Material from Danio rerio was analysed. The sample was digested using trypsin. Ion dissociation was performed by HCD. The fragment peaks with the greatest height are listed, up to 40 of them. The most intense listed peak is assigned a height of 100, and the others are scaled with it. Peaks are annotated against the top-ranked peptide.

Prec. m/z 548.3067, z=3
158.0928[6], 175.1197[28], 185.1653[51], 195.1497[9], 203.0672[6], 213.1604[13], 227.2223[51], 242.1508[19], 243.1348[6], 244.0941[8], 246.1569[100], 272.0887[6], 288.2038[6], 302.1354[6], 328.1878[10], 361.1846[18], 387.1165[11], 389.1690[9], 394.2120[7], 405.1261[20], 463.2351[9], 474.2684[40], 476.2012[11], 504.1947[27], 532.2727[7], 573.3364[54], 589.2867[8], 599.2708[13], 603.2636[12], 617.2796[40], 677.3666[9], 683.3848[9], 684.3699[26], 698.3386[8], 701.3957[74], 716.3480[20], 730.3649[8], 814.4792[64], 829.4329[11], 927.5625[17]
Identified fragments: 175.1197 = y1 +R; 246.1569 = y2 +A; 361.1846 = y3 +D; 474.2684 = y4 +L; 573.3364 = y5 +V; 701.3957 = y6 +Q; 814.4792 = y7 +I; 927.5625 = y8 +I; 213.1604 = b2 +VI; 328.1878 = b3 +D; 617.2796 = b6 +SSD; 716.3480 = b7 +V; 829.4329 = b8 +I; 158.0928 = y1-NH3; 683.3848 = y6-H2O; 684.3699 = y6-NH3; 195.1497 = b2-H2O; 599.2708 = b6-H2O; 698.3386 = b7-H2O; 185.1653 = a2; 589.2867 = a6; 203.0672 = internal-DS; 242.1508 = internal-IQ; 302.1354 = internal-SDV; 389.1690 = internal-SSDV; 405.1261 = internal-DSSD
Putative peptide: VIDSSDVIIQVLDAR (0.99)
Mods: none
Molecular formula: C71H123N19O25
Cleavages seen: 11 of 14
Observed mass: 1641.898 Da